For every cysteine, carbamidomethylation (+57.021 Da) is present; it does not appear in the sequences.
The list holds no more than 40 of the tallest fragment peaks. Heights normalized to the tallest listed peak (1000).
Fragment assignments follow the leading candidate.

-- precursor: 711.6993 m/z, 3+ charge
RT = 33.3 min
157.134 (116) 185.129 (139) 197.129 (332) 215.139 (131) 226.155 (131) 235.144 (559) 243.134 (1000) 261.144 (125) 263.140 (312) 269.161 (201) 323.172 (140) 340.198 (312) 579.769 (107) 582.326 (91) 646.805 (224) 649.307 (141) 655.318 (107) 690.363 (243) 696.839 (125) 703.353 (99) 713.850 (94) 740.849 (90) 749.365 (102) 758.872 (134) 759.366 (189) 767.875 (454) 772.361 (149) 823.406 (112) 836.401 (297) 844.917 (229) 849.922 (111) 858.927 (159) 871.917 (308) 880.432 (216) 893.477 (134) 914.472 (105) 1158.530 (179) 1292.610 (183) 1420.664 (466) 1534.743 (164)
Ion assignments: y2 +EI 261.144, b2 +VY 263.140, b7 772.361, b12 1292.610, b12²⁺ 646.805, b13 +Q 1420.664, b14²⁺ +P 759.366, b15²⁺ +K(+43.01) 844.917, b16²⁺ +A 880.432, y2-H2O 243.134, b15-NH3²⁺ 836.401, b16-NH3²⁺ 871.917, a2 235.144, int. AL-CO 157.134, int. AL 185.129, int. PK(+43.01) 269.161, int. PK(+43.01)A 340.198, int. PK(+43.01)ALE 582.326, int. PHSAQQ 649.307
Proposed peptides:
- VYAEATHPHSAQQPK(+43.01)ALEI - weak
Measured neutral mass: 2132.076 Da

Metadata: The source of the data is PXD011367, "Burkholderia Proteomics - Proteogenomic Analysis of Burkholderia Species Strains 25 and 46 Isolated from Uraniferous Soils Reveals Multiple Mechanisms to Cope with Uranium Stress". The specimen is from Burkholderia sp. H5.7(2011). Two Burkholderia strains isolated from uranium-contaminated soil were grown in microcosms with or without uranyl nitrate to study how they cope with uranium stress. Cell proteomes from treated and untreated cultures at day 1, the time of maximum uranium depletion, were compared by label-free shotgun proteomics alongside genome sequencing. Proteolytic enzyme: trypsin. Note that the instrument was Q Exactive.